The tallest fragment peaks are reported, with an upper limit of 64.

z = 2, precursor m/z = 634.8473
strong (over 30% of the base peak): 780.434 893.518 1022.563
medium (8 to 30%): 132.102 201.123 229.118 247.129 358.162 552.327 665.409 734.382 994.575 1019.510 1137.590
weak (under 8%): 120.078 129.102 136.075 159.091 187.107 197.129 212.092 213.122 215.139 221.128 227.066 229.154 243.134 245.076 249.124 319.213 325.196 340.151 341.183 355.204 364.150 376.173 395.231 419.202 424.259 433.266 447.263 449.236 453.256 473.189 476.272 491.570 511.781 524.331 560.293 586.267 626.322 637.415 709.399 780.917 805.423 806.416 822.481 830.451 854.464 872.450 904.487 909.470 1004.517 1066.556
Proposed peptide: APRQVLDLEDL (99%)
Elemental formula: C55H93N15O19
Monoisotopic mass: 1267.6772 Da
Mass error: +2.2 ppm
Bonds covered: 8 of 10
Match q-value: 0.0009
Source protein: U5 small nuclear ribonucleoprotein 200 kDa helicase (SNRNP200, O75643)
Residues: 404-414
Order not shown by the fragments: A1-R3
Matched peaks:
132.102 → y1+
215.139 → LE-CO internal
227.066 → ED-H2O internal
229.118 → y2-H2O+
243.134 → LE internal
245.076 → ED internal
247.129 → y2+
325.196 → b3+
358.162 → y3-H2O+
376.173 → y3+
447.263 → b8++
453.256 → b4+
473.189 → DLED internal
511.781 → b9++
524.331 → a5+
552.327 → b5+
560.293 → b10-H2O++
586.267 → y5-H2O+
637.415 → a6+
665.409 → b6+
709.399 → PRQVLD internal
780.434 → b7+
893.518 → b8+
1022.563 → b9+
1137.590 → b10+

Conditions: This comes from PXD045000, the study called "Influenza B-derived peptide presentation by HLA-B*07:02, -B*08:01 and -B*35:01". The biological material was derived from Homo sapiens. Sample conditions: strain: C1R.B*07:02; material: B-lymphoblastoid cells; genotype: transfected with HLA-B*07:02; treatment: uninfected; extract: HLA class I peptides immunopurified with W6/32 antibody; fraction: pool 6. Digestion enzyme: none used. MS used: Q Exactive.